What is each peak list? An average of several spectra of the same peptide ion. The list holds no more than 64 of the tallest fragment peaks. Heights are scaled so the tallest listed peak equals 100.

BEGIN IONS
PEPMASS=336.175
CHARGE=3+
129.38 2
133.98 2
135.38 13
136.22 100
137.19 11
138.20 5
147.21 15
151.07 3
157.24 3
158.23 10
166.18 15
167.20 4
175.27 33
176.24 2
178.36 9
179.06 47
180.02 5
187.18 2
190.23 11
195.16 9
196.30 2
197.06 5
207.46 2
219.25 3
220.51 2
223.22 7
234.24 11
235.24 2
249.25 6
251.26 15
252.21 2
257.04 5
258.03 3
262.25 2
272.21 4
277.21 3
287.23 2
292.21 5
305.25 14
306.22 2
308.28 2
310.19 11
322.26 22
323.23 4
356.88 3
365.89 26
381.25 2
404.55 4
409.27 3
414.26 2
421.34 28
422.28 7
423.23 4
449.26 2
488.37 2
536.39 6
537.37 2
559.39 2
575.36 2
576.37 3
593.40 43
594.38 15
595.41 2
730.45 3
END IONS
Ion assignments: {"y1": 175.27, "y2": 322.26, "y3": 421.34, "y4": 536.39, "y5": 593.40, "y6": 730.45, "y6²⁺": 365.89, "b2": 277.21, "b3": 414.26, "y1-H2O": 157.24, "y1-NH3": 158.23, "y2-NH3": 305.25, "y5-H2O": 575.36, "y5-NH3": 576.37, "a2": 249.25, "imm(Y)": 136.22, "y4 iso1": 537.37, "y5 iso1": 594.38}
Interpretation: YIHGDVFR (99%)
Mods: none
Formula: C47H67N13O12
Theoretical neutral mass: 1005.5032 Da
Backbone bonds with an ion: 6 of 7
Order taken from the database: Y1-I2

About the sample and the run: Species: Zea mays. Fragmentation by HCD. Fragment masses are of low resolution, good to about 0.5 m/z.